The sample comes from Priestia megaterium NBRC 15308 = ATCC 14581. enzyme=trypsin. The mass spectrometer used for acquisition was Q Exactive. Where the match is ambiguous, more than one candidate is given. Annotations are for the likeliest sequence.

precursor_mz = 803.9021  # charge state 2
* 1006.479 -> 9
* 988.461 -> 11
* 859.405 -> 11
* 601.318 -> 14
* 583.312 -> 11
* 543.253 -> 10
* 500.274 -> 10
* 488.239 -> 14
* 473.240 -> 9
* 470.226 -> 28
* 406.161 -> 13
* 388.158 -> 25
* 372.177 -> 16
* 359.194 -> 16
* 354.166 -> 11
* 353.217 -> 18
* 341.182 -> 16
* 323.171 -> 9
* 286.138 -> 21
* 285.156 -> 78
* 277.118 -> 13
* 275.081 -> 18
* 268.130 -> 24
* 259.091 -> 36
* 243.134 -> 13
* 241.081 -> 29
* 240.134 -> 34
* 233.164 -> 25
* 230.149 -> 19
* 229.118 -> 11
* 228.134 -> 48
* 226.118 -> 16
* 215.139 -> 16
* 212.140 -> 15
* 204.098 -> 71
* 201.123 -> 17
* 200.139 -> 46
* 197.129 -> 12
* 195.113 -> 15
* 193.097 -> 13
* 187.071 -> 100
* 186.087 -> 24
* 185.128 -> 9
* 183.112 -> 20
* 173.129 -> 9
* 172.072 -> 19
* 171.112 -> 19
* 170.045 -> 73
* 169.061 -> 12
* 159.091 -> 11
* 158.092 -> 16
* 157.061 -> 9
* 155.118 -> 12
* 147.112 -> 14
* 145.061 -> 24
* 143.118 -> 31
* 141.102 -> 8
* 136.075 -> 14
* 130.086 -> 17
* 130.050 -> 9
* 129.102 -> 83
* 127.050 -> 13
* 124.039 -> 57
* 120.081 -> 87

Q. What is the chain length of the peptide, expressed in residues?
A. Length: 14 residues.

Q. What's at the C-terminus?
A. Alanine [A].

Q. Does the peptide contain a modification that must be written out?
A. No modifications to list.

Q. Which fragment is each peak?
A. y2 +NA = 204.098; b2 +TK = 230.149; b3 +E = 359.194; b4 +E = 488.239; b5 +I = 601.318; b7 +EE = 859.405; b8 +F = 1006.479; y2-H2O = 186.087; y2-NH3 = 187.071; b2-H2O = 212.140; b3-H2O = 341.182; b4-H2O = 470.226; b5-H2O = 583.312; b8-H2O = 988.461; int. ING = 285.156; int. EEI-H2O = 354.166; int. EEI = 372.177; int. EEF = 406.161; int. KEEI = 500.274; F immonium = 120.081

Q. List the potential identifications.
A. TKEEIEEFINGLNA, 99%

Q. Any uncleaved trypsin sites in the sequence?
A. 1, C-terminal to K2.

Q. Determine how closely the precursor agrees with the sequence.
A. With a calculated m/z of 803.9016, the error comes to +0.6 ppm.